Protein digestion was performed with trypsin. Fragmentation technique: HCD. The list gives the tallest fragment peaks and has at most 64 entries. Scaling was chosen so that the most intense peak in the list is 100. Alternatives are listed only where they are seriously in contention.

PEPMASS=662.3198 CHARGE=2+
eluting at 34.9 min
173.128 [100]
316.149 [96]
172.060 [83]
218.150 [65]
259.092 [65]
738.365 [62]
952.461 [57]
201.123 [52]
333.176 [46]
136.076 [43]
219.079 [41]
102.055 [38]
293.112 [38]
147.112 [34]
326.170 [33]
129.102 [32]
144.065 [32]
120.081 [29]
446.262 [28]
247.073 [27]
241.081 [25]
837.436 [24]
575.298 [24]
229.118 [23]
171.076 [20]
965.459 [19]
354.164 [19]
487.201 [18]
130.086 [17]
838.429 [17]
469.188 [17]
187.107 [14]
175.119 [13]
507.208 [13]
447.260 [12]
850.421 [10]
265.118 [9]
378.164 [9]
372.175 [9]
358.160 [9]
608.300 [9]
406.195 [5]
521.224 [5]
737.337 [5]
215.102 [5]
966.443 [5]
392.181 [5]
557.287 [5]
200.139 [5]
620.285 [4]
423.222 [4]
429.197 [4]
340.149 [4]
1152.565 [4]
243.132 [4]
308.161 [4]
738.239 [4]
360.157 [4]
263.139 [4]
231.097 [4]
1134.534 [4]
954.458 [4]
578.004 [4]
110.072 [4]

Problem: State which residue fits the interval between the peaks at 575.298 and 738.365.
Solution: Observed difference: 163.067. Matching residue: tyrosine (Y). Residue mass: 163.063.

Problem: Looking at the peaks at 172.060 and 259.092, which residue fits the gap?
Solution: Gap of 87.032 observed, consistent with residue mass 87.032 for serine (S).

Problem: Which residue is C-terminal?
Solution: That is lysine (K).

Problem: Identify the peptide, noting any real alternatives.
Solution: [Acetyl]-ESLDVYELDAK 0.99

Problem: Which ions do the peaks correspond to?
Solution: {"147.112": "y(1)", "218.150": "y(2)", "333.176": "y(3)", "446.262": "y(4)", "575.298": "y(5)", "738.365": "y(6)", "837.436": "y(7)", "952.461": "y(8)", "1152.565": "y(10)", "172.060": "b(1)", "259.092": "b(2)", "372.175": "b(3)", "487.201": "b(4)", "129.102": "y(1)-H2O", "130.086": "y(1)-NH3", "200.139": "y(2)-H2O", "201.123": "y(2)-NH3", "316.149": "y(3)-NH3", "557.287": "y(5)-H2O", "241.081": "b(2)-H2O", "354.164": "b(3)-H2O", "469.188": "b(4)-H2O", "144.065": "a(1)", "231.097": "a(2)", "187.107": "int DV-CO", "215.102": "int DV", "229.118": "int LD", "243.132": "int EL", "263.139": "int VY", "265.118": "int YE-CO", "293.112": "int YE", "340.149": "int ELD-H2O", "358.160": "int ELD", "378.164": "int DVY", "392.181": "int VYE", "406.195": "int YEL", "429.197": "int ELDA", "507.208": "int DVYE", "521.224": "int YELD", "102.055": "imm(E)", "136.076": "imm(Y)"}
Likely also present: DMIDLEANFEK [z=2] - b(2) 247.073, b(3) 360.157, y(3) 423.222, y(5) 608.300, y(8) 965.459